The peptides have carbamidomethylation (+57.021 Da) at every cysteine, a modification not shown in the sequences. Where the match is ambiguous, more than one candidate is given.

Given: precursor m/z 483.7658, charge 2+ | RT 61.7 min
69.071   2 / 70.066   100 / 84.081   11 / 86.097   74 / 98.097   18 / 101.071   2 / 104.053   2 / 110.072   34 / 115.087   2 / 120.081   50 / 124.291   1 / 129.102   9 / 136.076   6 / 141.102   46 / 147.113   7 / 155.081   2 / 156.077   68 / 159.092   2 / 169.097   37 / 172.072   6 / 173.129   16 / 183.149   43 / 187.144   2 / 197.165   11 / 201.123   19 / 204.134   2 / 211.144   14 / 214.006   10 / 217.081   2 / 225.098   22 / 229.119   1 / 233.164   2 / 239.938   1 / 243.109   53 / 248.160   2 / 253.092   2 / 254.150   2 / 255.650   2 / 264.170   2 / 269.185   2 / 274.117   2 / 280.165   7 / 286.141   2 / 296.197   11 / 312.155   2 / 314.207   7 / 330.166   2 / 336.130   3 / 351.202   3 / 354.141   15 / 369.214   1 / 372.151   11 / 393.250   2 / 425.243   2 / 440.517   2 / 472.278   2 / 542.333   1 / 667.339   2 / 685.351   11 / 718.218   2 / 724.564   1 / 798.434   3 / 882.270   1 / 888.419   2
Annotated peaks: y1 +H (156.08), y2 +S (243.11), y3 +E (372.15), y6 +SLL (685.35), y7 +L (798.43), b2 +AP (169.10), b4 +LS (369.21), y2-18 (225.10), y3-18 (354.14), y6-18 (667.34), b3-18 (264.17), b4-18 (351.20), a2 (141.10), int LS-28 (173.13), int PL-28 (183.15), int LS (201.12), int PL (211.14), int ES (217.08), int LSL-18 (296.20), int LES-18 (312.16), int LSL (314.21), int LES (330.17), imm. P (70.07), imm. L/I (86.10), imm. H (110.07)
Rank 1: APLSLLESH (high)
Explained intensity: 76%
Cleavages seen: 6 of 8
Protein: Ribosome biogenesis protein YTM1 (YTM1, Q12024)
Species: Saccharomyces cerevisiae
Termini: one end was not made by the enzyme

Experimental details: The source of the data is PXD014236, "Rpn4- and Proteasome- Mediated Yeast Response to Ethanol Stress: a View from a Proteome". The material is from Saccharomyces cerevisiae. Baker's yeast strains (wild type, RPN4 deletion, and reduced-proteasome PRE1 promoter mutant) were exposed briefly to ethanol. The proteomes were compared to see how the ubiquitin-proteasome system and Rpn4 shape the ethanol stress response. Cells lysed by sonication in ProteaseMAX, reduced, alkylated, trypsin digested, desalted on Oasis HLB. Nano LC C18 (120 min gradient) on Q Exactive HF, DDA top 15. The proteins were cleaved with trypsin. The mass spectrometer was Q Exactive HF.